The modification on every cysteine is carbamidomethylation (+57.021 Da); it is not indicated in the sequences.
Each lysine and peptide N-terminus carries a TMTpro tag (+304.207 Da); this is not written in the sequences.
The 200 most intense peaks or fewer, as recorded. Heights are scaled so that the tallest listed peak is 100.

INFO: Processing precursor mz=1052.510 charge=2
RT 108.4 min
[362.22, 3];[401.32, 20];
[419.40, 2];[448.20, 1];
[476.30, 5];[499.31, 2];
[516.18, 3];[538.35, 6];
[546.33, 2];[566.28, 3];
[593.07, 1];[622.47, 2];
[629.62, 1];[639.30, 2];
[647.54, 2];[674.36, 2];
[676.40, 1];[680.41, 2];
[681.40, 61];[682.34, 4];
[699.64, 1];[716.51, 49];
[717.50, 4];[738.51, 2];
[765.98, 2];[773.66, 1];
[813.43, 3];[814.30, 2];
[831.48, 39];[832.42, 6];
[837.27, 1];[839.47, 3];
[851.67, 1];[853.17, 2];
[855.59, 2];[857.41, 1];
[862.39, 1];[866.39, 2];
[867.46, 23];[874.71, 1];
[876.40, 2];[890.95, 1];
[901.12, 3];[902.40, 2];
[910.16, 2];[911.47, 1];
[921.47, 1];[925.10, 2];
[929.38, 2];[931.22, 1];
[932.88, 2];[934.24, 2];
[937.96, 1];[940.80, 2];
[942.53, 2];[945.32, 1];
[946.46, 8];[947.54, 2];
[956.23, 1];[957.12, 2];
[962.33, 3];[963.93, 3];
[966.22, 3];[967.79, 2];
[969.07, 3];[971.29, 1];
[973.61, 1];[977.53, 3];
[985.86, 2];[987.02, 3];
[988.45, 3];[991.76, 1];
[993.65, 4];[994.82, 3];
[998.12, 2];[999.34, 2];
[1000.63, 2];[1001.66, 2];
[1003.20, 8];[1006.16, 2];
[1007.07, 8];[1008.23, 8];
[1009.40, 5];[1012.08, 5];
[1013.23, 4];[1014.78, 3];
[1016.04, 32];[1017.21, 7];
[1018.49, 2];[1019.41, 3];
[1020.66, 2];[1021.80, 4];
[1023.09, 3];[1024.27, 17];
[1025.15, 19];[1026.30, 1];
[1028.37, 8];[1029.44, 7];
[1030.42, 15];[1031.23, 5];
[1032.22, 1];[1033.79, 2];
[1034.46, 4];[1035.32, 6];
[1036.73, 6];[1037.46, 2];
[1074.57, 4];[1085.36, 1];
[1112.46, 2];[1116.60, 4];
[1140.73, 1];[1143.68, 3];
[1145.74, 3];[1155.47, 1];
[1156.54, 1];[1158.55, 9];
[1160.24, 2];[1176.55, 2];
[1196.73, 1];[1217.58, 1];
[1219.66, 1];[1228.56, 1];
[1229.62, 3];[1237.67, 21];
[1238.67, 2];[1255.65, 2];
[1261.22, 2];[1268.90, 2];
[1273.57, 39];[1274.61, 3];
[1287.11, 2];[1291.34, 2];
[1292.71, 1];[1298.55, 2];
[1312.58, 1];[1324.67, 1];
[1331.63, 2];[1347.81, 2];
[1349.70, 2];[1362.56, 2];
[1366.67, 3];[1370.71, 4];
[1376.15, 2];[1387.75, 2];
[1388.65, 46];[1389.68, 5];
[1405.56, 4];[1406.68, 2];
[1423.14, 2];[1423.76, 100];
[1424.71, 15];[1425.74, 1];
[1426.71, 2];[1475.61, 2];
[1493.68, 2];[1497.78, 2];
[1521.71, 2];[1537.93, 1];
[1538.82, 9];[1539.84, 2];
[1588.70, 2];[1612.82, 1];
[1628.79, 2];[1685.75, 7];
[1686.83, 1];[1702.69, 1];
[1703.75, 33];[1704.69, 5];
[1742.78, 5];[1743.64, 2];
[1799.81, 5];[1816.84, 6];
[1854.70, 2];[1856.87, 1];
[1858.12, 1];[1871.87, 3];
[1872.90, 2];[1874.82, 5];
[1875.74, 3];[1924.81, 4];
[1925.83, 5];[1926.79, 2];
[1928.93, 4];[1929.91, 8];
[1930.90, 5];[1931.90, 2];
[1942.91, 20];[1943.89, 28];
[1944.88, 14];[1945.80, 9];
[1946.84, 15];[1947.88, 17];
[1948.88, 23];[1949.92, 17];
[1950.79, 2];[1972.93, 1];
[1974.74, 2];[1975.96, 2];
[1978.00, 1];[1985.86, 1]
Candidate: GGFDGEYQDDSLDLLR (confident, 99%)
Mods: only the fixed ones; Elemental formula: C85[13C]7H139N21[15N]2O33; Matched intensity: 52%; Backbone bonds with an ion: 13 of 15; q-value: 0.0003; Protein: DnaJ homolog subfamily C member 21 (DNAJC21, Q5F1R6); Organism: Homo sapiens; Neutral mass: 2103.005 Da
Interpreted peaks:
| m/z | ion |
|---|---|
| 716.51 | y6 |
| 831.48 | y7 |
| 946.46 | y8 |
| 1074.57 | y9 |
| 1237.67 | y10 |
| 1366.67 | y11 |
| 1423.76 | y12 |
| 1538.82 | y13 |
| 1742.78 | y15 |
| 362.22 | b1 |
| 566.28 | b3 |
| 681.40 | b4 |
| 738.51 | b5 |
| 867.46 | b6 |
| 1030.42 | b7 |
| 1158.55 | b8 |
| 1273.57 | b9 |
| 1388.65 | b10 |
| 1475.61 | b11 |
| 1703.75 | b13 |
| 1816.84 | b14 |
| 1929.91 | b15 |
| 813.43 | y7-H2O |
| 1521.71 | y13-NH3 |
| 1255.65 | b9-H2O |
| 1370.71 | b10-H2O |
| 1799.81 | b14-NH3 |
| 538.35 | a3 |
| 839.47 | a6 |
| 401.32 | y3 or b2-H2O |
| 682.34 | b4 iso1 |
| 717.50 | y6 iso1 |
| 814.30 | y7-H2O iso1 |
| 832.42 | y7 iso1 |
| 947.54 | y8 iso1 |
| 1031.23 | b7 iso1 |
| 1238.67 | y10 iso1 |
| 1274.61 | b9 iso1 |
| 1389.68 | b10 iso1 |
| 1424.71 | y12 iso1 |
| 1539.84 | y13 iso1 |
| 1704.69 | b13 iso1 |
| 1743.64 | y15 iso1 |
| 1930.90 | b15 iso1 |

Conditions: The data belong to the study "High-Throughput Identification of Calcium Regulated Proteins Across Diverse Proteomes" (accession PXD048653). The sample originates from Homo sapiens. Enzymatic digestion was performed using trypsin. The spectra come from Orbitrap Eclipse, and fragmentation was by CID. Fragment tolerance: 0.5 m/z.